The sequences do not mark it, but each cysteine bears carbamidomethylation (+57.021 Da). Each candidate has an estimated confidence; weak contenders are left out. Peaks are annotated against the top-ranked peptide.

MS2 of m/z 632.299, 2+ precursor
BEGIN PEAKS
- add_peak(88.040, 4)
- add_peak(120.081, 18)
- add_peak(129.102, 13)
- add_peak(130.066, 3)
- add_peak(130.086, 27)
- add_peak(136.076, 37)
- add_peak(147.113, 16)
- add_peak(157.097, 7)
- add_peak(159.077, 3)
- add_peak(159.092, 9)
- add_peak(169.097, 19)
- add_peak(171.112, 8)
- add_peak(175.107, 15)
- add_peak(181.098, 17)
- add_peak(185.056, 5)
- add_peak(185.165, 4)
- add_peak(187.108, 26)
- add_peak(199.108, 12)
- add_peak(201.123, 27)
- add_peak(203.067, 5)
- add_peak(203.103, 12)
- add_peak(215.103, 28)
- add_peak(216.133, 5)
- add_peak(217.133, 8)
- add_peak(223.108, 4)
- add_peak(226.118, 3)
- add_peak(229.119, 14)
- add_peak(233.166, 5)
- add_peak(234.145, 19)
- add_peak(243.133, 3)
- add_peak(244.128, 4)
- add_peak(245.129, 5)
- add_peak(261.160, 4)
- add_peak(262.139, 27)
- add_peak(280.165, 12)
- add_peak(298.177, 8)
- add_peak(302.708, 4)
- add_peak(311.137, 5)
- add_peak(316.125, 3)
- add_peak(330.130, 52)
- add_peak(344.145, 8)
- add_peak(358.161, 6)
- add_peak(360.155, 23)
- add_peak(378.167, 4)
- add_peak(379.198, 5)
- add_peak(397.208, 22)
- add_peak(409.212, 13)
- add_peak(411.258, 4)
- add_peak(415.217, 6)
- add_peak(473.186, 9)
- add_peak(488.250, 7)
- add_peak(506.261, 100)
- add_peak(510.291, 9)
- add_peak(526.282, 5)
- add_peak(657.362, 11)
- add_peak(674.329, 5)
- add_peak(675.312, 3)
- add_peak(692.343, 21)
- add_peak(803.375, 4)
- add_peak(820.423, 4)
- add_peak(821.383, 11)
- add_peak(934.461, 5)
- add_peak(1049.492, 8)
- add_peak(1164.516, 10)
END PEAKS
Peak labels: 506.261 = y4 | 330.130 = b3 | 215.103 = b2 | 130.086 = y1-NH3 | 262.139 = y2 | 201.123 = internal-DI-CO | 187.108 = a2 | 360.155 = internal-PFD | 692.343 = y5 | 120.081 = immonium F | 147.113 = y1 | 229.119 = internal-DI | 409.212 = y3 | 129.102 = y1-H2O | 821.383 = y6 | 1164.516 = y9 | 159.092 = immonium W | 473.186 = internal-DDIE | 217.133 = internal-PF-CO | 1049.492 = y8 | 344.145 = internal-DDI | 488.250 = y4-H2O | 358.161 = internal-DIE | 934.461 = y7 | 245.129 = internal-PF | 674.329 = y5-H2O | 803.375 = y6-H2O | 88.040 = immonium D | 244.128 = y2-H2O | 243.133 = internal-IE | 675.312 = y5-NH3
Top candidate: VDDIEWPFDK - 99%
Mods: none
Chemical formula: C59H82N12O19
Bonds covered: 9 of 9
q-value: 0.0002
Observed mass: 1262.583 Da

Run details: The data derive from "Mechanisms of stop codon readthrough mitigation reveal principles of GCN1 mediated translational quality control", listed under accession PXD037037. Species listed for the study: Caenorhabditis elegans and Homo sapiens. The digest was prepared with trypsin. The fragmentation method was HCD, and the measurements were made on Q Exactive HF.